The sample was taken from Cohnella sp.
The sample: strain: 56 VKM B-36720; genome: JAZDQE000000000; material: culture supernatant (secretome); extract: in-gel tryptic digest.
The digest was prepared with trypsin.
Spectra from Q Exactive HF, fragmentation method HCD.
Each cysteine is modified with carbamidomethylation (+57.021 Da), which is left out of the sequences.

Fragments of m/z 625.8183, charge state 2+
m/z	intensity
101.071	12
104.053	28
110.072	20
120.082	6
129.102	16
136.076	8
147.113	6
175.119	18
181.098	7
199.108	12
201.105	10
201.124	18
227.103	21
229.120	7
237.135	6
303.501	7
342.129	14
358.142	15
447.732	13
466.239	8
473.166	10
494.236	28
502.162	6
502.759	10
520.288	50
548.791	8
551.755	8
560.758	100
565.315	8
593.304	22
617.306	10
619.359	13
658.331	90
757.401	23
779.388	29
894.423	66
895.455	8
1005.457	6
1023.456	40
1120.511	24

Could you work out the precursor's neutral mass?
1249.622 Da, from (m/z − 1.00728) × 2.

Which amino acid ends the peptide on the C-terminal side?
Arginine, symbol R.

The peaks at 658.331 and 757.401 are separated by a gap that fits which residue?
Gap of 99.070 observed, consistent with residue mass 99.068 for valine (V).

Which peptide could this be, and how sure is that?
DLQHVPWAER
Probability: 99%

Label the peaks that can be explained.
  101.07 Q immonium
  110.07 H immonium
  175.12 y1
  201.12 a2
  229.12 b2
  447.73 y7++
  466.24 a4
  494.24 b4
  502.76 y8-H2O++
  593.30 b5
  617.31 parent-NH3++
  658.33 y5
  757.40 y6

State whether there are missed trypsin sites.
None were missed.

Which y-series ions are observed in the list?
y1, y5, y6 and y7.

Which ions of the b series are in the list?
b2, b4 and b5.